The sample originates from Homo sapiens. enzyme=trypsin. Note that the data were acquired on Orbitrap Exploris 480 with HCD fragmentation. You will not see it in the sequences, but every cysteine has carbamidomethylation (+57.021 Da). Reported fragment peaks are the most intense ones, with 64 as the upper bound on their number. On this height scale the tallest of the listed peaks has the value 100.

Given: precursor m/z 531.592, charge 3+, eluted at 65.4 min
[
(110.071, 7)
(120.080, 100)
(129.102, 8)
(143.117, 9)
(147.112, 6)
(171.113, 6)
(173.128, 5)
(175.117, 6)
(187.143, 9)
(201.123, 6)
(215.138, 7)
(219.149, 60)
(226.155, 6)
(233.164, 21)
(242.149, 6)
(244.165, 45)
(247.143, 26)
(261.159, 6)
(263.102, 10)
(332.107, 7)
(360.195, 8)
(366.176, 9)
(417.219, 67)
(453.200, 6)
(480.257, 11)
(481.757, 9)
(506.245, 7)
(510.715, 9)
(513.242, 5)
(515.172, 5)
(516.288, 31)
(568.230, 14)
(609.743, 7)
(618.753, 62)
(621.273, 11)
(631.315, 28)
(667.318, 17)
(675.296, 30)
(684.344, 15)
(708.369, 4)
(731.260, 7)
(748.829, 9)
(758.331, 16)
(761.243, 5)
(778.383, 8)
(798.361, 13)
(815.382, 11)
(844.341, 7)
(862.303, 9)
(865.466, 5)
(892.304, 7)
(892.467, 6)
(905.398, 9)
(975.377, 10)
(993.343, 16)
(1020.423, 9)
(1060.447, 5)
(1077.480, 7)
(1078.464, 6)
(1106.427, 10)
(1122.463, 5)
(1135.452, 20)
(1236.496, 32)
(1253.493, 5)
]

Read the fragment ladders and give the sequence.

Precursor neutral mass is 1591.754 Da (m/z 531.592, charge state 3+).

y series, read from the C-terminus, starting from water plus a proton (19.018):
y1 175.117: +156.099 = R
y3 360.195: +185.078 = perhaps A + N, or G + Q (order unknown)
y4 417.219: +57.024 = G
y5 516.288: +99.069 = V
y6 631.315: +115.027 = D
y7 778.383: +147.068 = F
What is left from the last y ion to MH+: 814.38 = a stretch of undetermined residues

From the N-terminus, the b series, with one proton (1.007) as its origin:
b 366.176: +365.169 = a stretch of undetermined residues
b 513.242: +147.066 = F
b 684.344: +171.102 = K(+43.01)
b 815.382: +131.038 = M
b 1077.480: +262.098 = perhaps D + F, or M + M (order unknown)

Sequence with mass gaps: [365.169 Da]FK(carb)MFDVG[185.078 Da]R.

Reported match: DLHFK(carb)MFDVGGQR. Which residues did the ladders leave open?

DLH weighs 365.170, for the gap of 365.169.
GQ weighs 185.080, for the gap of 185.078.
Whole peptide: calculated 1591.757 Da, measured 1591.754.

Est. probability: 0.90
Ion assignments: 110.071 [Imm-H]; 120.080 [Imm-F]; 175.117 [y1]; 201.123 [a2]; 360.195 [y3]; 366.176 [b3]; 417.219 [y4]; 513.242 [b4]; 516.288 [y5]; 631.315 [y6]; 667.318 [b5-NH3]; 684.344 [b5]; 778.383 [y7]; 798.361 [b6-NH3]; 815.382 [b6]; 1060.447 [b8-NH3]; 1077.480 [b8]